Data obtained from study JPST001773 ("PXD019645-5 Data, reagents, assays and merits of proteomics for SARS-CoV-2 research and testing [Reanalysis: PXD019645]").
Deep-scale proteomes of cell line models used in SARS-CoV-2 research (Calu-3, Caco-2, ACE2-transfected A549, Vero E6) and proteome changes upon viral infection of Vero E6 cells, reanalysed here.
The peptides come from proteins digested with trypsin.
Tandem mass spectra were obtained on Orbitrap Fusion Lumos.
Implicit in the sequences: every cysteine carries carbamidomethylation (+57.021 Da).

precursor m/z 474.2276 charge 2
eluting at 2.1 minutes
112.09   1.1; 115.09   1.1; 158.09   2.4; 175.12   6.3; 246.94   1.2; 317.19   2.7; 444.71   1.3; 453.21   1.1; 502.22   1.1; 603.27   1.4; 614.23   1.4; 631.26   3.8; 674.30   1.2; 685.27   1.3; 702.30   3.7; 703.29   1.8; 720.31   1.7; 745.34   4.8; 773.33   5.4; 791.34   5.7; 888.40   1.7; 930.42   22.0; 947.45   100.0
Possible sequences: {"RANCEAAR": "confident, 99%"}
Mods: only the fixed ones | Molecular formula: C35H62N16O13S | Precursor mass error: +0.4 ppm | Share of listed intensity explained: 84% | Residues the ladder does not order: N3-C4
Matched peaks: 112.09 -> imm. R-NH3, 158.09 -> y1-NH3, 175.12 -> y1, 317.19 -> y3, 502.22 -> b4, 603.27 -> a5, 614.23 -> b5-NH3, 631.26 -> b5, 674.30 -> a6, 685.27 -> b6-NH3, 702.30 -> b6, 703.29 -> y6-NH3, 720.31 -> y6, 745.34 -> a7, 773.33 -> b7, 791.34 -> y7, 947.45 -> p